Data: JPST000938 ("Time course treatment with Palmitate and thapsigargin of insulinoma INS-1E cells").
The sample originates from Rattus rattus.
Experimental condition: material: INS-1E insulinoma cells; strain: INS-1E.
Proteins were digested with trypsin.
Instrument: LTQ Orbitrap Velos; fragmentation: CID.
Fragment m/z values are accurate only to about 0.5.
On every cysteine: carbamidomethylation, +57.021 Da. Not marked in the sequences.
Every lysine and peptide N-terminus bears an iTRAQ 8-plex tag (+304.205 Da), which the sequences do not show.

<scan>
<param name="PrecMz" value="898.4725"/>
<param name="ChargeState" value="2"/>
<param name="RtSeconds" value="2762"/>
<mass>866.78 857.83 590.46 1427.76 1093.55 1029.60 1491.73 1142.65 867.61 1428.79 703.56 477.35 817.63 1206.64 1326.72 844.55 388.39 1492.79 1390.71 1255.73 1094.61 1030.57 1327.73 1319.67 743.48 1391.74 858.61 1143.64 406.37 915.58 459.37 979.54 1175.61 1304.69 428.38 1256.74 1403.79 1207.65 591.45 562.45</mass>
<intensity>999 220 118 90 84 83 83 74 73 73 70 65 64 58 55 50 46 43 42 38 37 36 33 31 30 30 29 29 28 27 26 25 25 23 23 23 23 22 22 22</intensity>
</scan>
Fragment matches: 979.54 [y9]; 1093.55 [y10 +N]; 1206.64 [y11 +I]; 1319.67 [y12 +L]; 1390.71 [y13 +A]; 406.37 [b1 +T]; 477.35 [b2 +A]; 590.46 [b3 +L]; 703.56 [b4 +I]; 817.63 [b5 +N]; 1175.61 [b9]; 1304.69 [b10 +E]; 1403.79 [b11 +V]; 459.37 [b2-H2O]; 1029.60 [b8-NH3]; 562.45 [a3]; 591.45 [b3 isotope]; 1030.57 [b8-NH3 isotope]; 1094.61 [y10 isotope]; 1207.65 [y11 isotope]; 1391.74 [y13 isotope]
Matches:
  TALINATGEEVAM[Oxidation]R (prob. 0.90)
Modified residues: oxidation on M13; Calculated monoisotopic mass: 1794.9453 Da; Observed mass: 1794.930 Da; Residues whose order the peaks leave open: A6-E9, A12-R14